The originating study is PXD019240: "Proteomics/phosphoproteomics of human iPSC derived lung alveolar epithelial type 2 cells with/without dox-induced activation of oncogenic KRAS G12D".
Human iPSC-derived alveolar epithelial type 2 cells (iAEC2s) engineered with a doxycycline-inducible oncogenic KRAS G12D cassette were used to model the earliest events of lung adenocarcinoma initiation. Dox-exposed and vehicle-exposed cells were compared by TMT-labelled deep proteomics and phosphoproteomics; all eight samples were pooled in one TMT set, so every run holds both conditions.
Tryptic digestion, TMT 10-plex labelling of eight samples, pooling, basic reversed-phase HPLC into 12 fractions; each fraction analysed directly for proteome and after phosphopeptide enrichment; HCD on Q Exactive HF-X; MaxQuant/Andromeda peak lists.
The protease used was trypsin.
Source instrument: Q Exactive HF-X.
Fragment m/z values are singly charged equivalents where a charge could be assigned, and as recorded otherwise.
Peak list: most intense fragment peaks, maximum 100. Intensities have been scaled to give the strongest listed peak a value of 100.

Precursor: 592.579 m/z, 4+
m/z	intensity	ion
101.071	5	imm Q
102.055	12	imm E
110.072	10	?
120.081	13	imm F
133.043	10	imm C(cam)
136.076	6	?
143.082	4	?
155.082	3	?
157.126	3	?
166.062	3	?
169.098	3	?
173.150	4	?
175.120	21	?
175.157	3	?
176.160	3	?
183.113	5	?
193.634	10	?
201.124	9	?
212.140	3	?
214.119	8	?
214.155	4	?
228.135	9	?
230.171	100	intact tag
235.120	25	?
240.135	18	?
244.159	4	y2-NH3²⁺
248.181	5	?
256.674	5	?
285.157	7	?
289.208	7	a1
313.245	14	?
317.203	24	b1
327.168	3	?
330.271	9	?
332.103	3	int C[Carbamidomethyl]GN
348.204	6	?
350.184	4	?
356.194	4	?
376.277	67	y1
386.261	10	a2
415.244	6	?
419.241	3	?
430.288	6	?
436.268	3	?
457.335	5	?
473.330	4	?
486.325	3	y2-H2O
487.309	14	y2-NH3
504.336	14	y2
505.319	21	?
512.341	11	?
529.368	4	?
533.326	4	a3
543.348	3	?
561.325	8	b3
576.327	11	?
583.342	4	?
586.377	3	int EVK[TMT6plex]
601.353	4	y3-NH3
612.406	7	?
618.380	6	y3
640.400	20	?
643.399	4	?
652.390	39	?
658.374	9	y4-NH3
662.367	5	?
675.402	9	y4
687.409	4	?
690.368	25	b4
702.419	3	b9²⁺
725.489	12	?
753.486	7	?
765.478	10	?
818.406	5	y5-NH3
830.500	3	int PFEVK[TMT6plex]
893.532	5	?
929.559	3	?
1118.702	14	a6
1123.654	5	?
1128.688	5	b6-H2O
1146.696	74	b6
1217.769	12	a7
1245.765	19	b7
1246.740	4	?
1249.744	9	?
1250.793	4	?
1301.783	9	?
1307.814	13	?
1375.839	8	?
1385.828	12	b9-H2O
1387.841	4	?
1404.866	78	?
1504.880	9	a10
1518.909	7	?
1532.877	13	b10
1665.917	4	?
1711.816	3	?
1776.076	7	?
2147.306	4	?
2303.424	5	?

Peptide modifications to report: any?
Yes, the peptide carries a TMT 6/10/11-plex tag on the N-terminus, a TMT 6/10/11-plex tag on K6, carbamidomethylation on C11 and a TMT 6/10/11-plex tag on K15.

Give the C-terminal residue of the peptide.
That is lysine (K).

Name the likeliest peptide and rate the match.
[TMT6plex]-SPFEVK[TMT6plex]VGTEC[Carbamidomethyl]GNQK[TMT6plex] (0.99)

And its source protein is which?
Filamin-A (FLNA, P21333), residues 564 to 578.

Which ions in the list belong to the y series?
y1, y2, y3 and y4.

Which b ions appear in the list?
b1, b3, b4, b6, b7, b9 and b10.